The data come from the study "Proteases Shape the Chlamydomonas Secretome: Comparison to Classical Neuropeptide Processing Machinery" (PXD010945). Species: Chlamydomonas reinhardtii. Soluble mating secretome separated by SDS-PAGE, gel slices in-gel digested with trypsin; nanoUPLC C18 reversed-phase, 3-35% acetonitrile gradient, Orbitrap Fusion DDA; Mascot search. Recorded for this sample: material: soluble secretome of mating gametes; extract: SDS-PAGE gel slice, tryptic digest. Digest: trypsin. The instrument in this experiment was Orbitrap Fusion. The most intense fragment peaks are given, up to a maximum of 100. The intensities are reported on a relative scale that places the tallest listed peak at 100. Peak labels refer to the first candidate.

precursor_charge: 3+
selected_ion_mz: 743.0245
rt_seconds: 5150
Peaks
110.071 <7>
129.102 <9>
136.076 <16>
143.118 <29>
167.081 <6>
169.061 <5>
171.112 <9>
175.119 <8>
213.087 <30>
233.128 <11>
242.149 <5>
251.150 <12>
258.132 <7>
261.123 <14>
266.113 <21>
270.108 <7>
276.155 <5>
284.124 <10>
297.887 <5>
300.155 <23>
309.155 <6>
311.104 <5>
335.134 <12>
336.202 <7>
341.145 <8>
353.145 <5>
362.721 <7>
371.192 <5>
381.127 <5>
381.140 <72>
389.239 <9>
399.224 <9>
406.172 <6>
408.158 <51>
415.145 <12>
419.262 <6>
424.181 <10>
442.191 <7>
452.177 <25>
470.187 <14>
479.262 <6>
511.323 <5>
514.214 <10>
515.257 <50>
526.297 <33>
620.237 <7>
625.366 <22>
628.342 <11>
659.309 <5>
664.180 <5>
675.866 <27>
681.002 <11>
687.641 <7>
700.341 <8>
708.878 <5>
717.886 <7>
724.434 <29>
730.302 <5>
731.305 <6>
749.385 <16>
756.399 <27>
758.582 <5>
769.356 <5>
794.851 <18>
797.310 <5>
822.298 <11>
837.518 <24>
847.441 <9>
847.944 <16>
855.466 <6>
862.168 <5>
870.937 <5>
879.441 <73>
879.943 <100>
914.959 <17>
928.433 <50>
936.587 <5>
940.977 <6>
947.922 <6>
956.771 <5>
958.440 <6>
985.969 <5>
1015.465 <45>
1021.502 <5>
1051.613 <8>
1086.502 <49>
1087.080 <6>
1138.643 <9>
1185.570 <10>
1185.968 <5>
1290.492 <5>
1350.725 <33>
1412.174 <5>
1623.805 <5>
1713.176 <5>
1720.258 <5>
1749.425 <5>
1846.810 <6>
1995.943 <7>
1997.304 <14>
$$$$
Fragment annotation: y2 +EK 276.155; y3 +L 389.239; y4 +H 526.297; y5 +V 625.366; y6 +V 724.434; y6^2 362.721; y7 +I 837.518; y7^2 419.262; y8 +V 936.587; y9 +D 1051.613; y10 +S 1138.643; y12 +PD 1350.725; y12^2 675.866; y13^2 +M[Oxidation] 749.385; y15^2 +PY 879.441; y16^2 +A 914.959; y18^3 +PD 681.002; b3 +EGP 284.124; b5 +DA 470.187; b7 +PY 730.302; y1-18 129.102; y15-64^2 847.441; b2-18 169.061; b3-18 266.113; b4-18 381.140; b5-18 452.177; a5 442.191; int. GPD 270.108; int. VVH 336.202; int. GPDA 341.145; int. PYM[Oxidation] 408.158; int. PDSD 415.145; int. VHLE 479.262; int. PDSDV 514.214; int. PYM[Oxidation]PD 620.237; Imm-H 110.071; Imm-Y 136.076; y15-64^2 M+1 847.944; y15^2 M+1 879.943
What it could be:
* EGPDAPYM[Oxidation]PDSDVIVVHLEK: 99%
Modifications: oxidation on M8 | Monoisotopic mass: 2226.0515 Da | Precursor error: +0.1 ppm | Matched intensity: 53% | Backbone bonds with an ion: 15 of 19 | Protein match: GST N-terminal domain-containing protein (CHLRE_10g456750v5, A8I0K9) | Protein positions: 66-85 | Protein's organism: Chlamydomonas reinhardtii | Neutral mass: 2226.052 Da | Stretches of unproven order: E1-G2, P6-Y7, P9-D10, E19-K20